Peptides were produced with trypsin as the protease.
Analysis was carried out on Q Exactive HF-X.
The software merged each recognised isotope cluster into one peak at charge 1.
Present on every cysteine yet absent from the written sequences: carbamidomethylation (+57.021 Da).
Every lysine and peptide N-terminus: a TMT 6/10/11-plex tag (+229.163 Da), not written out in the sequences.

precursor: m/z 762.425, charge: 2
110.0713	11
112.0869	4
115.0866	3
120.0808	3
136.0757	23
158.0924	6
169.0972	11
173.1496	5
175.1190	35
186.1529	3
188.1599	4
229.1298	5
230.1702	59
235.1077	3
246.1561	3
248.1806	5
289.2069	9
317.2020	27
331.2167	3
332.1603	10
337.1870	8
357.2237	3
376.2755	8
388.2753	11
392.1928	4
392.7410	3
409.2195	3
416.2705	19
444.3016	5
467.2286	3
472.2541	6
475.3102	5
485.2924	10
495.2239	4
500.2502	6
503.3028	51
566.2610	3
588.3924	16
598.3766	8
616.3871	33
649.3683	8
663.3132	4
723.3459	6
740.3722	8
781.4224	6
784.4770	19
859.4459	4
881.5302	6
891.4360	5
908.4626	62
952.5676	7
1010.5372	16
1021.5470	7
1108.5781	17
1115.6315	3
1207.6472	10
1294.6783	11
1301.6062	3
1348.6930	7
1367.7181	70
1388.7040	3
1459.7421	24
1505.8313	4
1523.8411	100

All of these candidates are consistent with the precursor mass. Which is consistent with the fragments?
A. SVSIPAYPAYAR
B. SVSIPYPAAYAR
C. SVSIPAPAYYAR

Answer: C

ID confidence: almost certain
Fragment annotation: imm(R-NH3) 112.0869 | imm(Y) 136.0757 | y(1)-NH3 158.0924 | internal PA 169.0972 | y(1) 175.1190 | y(2)-NH3 229.1298 | tag ion 230.1702 | internal AY 235.1077 | y(2) 246.1561 | a(1) 289.2069 | b(1) 317.2020 | internal PAY 332.1603 | internal PAPA 337.1870 | a(2) 388.2753 | y(3)-NH3 392.1928 | y(3) 409.2195 | b(2) 416.2705 | a(3) 475.3102 | b(3)-H2O 485.2924 | internal PAYY 495.2239 | internal PAPAY 500.2502 | b(3) 503.3028 | internal PAYYA 566.2610 | a(4) 588.3924 | b(4)-H2O 598.3766 | b(4) 616.3871 | internal PAPAYY 663.3132 | y(6)-NH3 723.3459 | y(6) 740.3722 | b(6) 784.4770 | b(7) 881.5302 | y(8)-NH3 891.4360 | y(8) 908.4626 | b(8) 952.5676 | y(9) 1021.5470 | y(10) 1108.5781 | b(9) 1115.6315 | y(11) 1207.6472 | p 1523.8411